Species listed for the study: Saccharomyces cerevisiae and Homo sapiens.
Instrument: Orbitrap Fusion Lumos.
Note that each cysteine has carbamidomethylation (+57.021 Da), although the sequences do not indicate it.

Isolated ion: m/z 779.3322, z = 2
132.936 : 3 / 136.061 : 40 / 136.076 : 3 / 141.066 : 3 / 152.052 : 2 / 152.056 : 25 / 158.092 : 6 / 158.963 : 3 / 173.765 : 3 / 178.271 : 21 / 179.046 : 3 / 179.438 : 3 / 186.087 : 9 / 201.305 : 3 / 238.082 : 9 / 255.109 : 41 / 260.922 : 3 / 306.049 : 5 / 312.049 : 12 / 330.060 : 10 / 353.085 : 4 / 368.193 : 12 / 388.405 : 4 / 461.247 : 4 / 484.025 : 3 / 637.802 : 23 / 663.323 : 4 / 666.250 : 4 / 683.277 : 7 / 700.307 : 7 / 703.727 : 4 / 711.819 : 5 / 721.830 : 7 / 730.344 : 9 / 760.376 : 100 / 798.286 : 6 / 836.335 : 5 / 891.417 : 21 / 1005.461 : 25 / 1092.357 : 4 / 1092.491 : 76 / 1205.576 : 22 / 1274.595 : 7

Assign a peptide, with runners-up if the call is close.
{"NAS(ph)ISNMPAMNTAR": "very high, 99%"}

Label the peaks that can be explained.
- 461.247: y4
- 663.323: y6
- 760.376: y7
- 891.417: y8
- 1005.461: y9
- 1092.491: y10
- 1205.576: y11
- 186.087: b2
- 353.085: b3
- 798.286: b7
- 1274.595: y12-H3PO4
- 637.802: y12-H3PO4^2
- 255.109: b3-H3PO4
- 368.193: b4-H3PO4
- 700.307: b7-H3PO4
- 158.092: a2
- 730.344: parent-H3PO4^2

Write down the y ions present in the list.
y4, y6, y7, y8, y9, y10 and y11.

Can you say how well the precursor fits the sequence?
Calc. m/z 779.3311, error +1.4 ppm.

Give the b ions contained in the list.
b2, b3 and b7.